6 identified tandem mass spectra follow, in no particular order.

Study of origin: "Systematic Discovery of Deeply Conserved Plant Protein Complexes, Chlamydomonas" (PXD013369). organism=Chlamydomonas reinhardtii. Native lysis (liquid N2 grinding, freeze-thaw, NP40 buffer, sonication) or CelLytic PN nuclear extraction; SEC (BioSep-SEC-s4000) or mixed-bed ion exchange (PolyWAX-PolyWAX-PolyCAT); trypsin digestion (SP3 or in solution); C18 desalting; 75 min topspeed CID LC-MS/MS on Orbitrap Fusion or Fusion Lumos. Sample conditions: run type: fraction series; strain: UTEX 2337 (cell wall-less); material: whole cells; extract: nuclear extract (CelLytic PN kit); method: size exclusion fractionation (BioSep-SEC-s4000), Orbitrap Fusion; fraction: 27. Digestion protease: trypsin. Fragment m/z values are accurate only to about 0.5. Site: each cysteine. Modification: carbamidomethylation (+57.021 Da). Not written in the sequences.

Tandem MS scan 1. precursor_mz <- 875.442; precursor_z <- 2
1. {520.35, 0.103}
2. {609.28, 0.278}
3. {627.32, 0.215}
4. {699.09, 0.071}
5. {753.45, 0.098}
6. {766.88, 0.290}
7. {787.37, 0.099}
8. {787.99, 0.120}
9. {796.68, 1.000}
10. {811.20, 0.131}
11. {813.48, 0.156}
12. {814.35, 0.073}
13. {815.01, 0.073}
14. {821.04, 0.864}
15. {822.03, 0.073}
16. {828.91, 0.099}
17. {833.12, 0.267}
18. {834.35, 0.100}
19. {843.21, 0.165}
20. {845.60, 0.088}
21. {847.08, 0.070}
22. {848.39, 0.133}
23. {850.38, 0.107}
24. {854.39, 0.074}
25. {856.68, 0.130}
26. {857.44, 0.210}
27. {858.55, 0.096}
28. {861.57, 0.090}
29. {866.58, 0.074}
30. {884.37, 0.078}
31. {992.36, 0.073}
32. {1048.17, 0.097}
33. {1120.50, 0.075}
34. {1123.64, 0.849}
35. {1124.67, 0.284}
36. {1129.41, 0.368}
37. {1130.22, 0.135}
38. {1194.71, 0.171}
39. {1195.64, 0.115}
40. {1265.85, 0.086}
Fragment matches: y9 813.48, y10 884.37, y13 1123.64, y14 1194.71, y15 1265.85, y19++ 796.68, b8 627.32, b8-H2O 609.28, b11-H2O 848.39, y9 iso1 814.35, y13 iso1 1124.67, y14 iso1 1195.64
Top candidate: SAPAGTAAPAAAGPSGSSPPK (high)
Formula: C74H120N22O27; Cleavages seen: 6 of 20; Taxon: Chlamydomonas reinhardtii; Order taken from the database: S1-A2, P3-T6, P9-A11, G13-K21

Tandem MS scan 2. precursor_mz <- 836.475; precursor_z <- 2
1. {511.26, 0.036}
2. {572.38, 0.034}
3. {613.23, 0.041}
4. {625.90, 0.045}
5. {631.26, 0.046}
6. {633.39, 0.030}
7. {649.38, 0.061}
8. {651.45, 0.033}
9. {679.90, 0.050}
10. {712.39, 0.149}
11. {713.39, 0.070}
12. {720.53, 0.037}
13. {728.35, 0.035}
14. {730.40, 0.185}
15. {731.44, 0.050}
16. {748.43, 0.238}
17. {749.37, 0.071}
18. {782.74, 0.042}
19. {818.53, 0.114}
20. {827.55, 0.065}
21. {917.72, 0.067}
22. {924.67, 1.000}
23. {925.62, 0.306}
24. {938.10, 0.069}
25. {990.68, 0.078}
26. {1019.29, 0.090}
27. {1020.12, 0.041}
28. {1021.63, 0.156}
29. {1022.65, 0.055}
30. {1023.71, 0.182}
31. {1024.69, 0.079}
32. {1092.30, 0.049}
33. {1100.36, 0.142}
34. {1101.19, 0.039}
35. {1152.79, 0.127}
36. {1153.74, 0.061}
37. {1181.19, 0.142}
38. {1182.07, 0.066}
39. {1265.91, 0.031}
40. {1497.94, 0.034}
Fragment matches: y8 924.67, y9 1023.71, y10 1152.79, y11 1265.91, y11++ 633.39, b6 649.38, b7 748.43, b14 1497.94, b6-H2O 631.26, b7-H2O 730.40, a7 720.53, b7 iso1 749.37, y8 iso1 925.62, y9 iso1 1024.69, y10 iso1 1153.74
Top candidate: ASTFLEVPLNQVVVR (high)
Formula: C76H126N20O22; Cleavages seen: 5 of 14; Taxon: Chlamydomonas reinhardtii; Order taken from the database: A1-F4, P8-V14

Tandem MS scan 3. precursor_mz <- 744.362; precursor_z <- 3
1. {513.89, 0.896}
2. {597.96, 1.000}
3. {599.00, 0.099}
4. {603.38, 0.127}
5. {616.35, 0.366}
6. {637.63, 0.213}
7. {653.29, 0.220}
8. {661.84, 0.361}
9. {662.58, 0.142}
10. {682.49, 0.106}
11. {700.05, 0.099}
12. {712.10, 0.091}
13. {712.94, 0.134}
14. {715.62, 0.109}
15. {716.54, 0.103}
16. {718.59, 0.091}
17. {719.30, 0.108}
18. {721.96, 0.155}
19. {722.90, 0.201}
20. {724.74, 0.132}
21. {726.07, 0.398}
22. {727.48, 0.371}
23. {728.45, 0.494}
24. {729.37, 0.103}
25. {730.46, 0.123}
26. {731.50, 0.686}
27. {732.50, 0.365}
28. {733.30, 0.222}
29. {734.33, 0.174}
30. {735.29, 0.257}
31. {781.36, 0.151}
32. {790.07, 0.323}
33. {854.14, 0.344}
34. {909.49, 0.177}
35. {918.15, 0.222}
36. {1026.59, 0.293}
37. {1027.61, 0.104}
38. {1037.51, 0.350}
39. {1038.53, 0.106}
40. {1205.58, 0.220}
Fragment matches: y9 1026.59, y9++ 513.89, y11++ 597.96, y12++ 661.84, y13++ 726.07, y14++ 790.07, y15++ 854.14, y16++ 918.15, b6 653.29, b7 781.36, b8 909.49, b9 1037.51, b11 1205.58, b11++ 603.38, y9 iso1 1027.61, b9 iso1 1038.53
Top candidate: GNPQQQQQQPAPQQQQQGGR (high)
Formula: C89H143N35O33; Cleavages seen: 7 of 19; Taxon: Chlamydomonas reinhardtii; Order taken from the database: G1-Q4, P10-A11, P12-R20

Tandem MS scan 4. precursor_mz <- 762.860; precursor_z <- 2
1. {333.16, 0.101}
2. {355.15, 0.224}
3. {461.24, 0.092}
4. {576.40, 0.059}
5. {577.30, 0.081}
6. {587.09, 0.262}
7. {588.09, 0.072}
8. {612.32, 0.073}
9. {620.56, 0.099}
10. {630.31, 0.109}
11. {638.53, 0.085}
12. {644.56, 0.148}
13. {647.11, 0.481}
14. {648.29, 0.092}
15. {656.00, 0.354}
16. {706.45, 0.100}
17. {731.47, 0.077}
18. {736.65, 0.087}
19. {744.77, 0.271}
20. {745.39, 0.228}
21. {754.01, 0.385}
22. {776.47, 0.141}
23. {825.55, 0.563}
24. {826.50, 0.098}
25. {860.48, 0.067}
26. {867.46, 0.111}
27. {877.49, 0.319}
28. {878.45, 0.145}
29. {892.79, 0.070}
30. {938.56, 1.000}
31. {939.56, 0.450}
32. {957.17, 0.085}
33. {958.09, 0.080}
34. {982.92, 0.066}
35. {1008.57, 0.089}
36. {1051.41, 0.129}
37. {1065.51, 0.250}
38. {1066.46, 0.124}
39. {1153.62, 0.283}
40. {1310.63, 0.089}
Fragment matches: y3 333.16, y4 461.24, y6 776.47, y7 877.49, y8 1008.57, y9 1065.51, y11++ 612.32, y12 1310.63, y12++ 656.00, y13++ 706.45, b9 878.45, b8-H2O 731.47, b7-H2O or y5-NH3 630.31, parent-H2O++ 754.01, y9 iso1 1066.46
Top candidate: LTSGTGMTEWQSAR (very high)
Formula: C63H101N19O23S; Cleavages seen: 10 of 13; Taxon: Chlamydomonas reinhardtii; Order taken from the database: G4-T5, S12-R14

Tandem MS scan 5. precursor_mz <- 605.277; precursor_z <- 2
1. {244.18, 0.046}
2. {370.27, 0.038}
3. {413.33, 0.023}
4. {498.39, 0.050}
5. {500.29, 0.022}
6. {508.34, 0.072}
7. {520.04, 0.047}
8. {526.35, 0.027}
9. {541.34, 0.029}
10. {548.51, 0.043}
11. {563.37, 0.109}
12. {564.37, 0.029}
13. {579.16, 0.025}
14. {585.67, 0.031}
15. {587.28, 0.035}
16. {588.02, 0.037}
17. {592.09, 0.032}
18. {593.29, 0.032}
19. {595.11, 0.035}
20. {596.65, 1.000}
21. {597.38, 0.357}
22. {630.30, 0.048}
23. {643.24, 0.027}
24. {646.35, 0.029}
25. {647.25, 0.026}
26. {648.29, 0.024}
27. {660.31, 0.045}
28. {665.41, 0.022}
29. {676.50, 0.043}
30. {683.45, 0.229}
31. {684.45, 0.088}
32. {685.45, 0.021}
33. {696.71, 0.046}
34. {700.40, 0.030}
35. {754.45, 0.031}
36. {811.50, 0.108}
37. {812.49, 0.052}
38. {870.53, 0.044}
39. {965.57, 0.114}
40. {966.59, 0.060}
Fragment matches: y4 563.37, y5 700.40, y8++ 541.34, y5-NH3 683.45, b5-NH3 630.30, parent-H2O++ 596.65, y4 iso1 564.37, y5-NH3 iso1 684.45
Top candidate: QSMYHPQYR (high)
Formula: C53H76N16O15S; Cleavages seen: 3 of 8; Taxon: Chlamydomonas reinhardtii; Order taken from the database: S2-Y4, P6-R9

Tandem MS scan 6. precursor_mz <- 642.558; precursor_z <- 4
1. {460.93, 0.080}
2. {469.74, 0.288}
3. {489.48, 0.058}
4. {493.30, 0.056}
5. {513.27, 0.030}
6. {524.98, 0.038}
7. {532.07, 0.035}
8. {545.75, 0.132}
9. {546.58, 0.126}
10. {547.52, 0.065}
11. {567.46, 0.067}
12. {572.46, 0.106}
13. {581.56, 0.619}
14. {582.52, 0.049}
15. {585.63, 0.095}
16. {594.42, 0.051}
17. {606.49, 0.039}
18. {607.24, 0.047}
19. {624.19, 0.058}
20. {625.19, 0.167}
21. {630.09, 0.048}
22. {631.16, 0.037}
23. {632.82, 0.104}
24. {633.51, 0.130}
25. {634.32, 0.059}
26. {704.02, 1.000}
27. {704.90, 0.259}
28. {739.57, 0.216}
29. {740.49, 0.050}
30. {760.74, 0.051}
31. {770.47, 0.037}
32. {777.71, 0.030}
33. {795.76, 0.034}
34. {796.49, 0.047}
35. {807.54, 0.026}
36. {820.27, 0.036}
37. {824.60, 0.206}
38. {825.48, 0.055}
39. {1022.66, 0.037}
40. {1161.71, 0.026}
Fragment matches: y12++ 704.02, y12+++ 469.74, y13++ 739.57, y14++ 795.76, y15++ 824.60, b8 807.54, b9++ 460.93, b10++ 489.48, b12++ 581.56, b12-H2O++ 572.46
Top candidate: LHSLDPSGLGLAPGYGNPDHYCAR (high)
Formula: C112H167N33O35S; Cleavages seen: 5 of 23; Taxon: Chlamydomonas reinhardtii; Order taken from the database: L1-G8, P13-R24